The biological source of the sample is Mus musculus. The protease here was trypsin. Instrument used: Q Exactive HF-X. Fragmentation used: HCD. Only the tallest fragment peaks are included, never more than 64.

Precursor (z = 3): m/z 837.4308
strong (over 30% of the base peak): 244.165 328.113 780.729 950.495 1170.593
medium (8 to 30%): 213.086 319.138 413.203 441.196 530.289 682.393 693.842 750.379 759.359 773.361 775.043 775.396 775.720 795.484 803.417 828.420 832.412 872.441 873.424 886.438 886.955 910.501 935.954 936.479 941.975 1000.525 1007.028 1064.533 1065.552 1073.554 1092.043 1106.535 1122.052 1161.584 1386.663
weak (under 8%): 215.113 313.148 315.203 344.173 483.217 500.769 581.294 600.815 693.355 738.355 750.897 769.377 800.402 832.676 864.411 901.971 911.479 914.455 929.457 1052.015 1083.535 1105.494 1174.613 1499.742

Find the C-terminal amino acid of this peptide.
It is lysine (K).

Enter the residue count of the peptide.
Residues: 21.

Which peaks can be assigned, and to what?
y5 = 682.39, y6 = 795.48, y7 = 910.50, y8 = 1073.55, y9 = 1174.61, y11(2+) = 693.36, y12 = 1499.74, y12(2+) = 750.38, y13(2+) = 828.42, y14(2+) = 901.97, y15(2+) = 950.50, y16(2+) = 1007.03, y17(2+) = 1064.53, y18(2+) = 1122.05, y19(2+) = 1170.59, y15-NH3(2+) = 941.98, y19-H2O(2+) = 1161.58, internal-PNT = 313.15, internal-PDD = 328.11, internal-LPDD = 441.20

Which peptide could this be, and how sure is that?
{"GLPDDIPFRNPNTYDIHRLEK": "near certain, 99%"}